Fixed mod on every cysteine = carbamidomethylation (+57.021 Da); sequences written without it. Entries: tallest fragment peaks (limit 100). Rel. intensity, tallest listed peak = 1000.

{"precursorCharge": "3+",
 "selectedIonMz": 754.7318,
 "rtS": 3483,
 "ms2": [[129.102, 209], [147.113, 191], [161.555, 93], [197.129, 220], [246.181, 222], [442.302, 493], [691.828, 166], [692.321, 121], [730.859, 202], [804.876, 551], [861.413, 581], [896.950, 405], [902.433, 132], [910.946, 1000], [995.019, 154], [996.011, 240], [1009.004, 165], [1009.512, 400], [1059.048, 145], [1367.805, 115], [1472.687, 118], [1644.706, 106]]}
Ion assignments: 910.946 b16(2+); 861.413 b15(2+); 804.876 b14(2+); 442.302 y4; 246.181 y2; 197.129 VP internal; 129.102 y1-H2O; 147.113 y1; 691.828 b12(2+); 1009.004 b18(2+); 902.433 b16-NH3(2+)
Peptide: [Gln->pyro-Glu]-QPRQRQQSSSSEPELVPVVK
Reliability: good
Alternatives: nothing close
PTMs: cyclisation to pyroglutamate on the N-terminus
Calculated mass: 2261.1764 Da
Explained intensity: 65%
Backbone bonds with an ion: 6 of 19
Protein: Cyclin-T-like (LOC113504303, A0A7E5WQB7)
Order not shown by the fragments: Q1-E12, P13-E14, P17-V18

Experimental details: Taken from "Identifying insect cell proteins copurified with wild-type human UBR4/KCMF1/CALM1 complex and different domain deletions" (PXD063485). Organism of origin: Trichoplusia ni. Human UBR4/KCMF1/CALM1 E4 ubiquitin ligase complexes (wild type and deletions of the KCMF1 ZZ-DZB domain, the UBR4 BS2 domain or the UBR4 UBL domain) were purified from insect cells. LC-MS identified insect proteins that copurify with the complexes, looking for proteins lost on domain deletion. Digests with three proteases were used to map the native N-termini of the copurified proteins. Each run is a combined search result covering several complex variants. Experimental condition: strain: High Five cells; material: purified recombinant human UBR4/KCMF1/CALM1 complex with copurified insect proteins; extract: HisTrap affinity and size-exclusion purification. Protease for the digest: trypsin. Instrument = Orbitrap Exploris 480; fragmentation = HCD.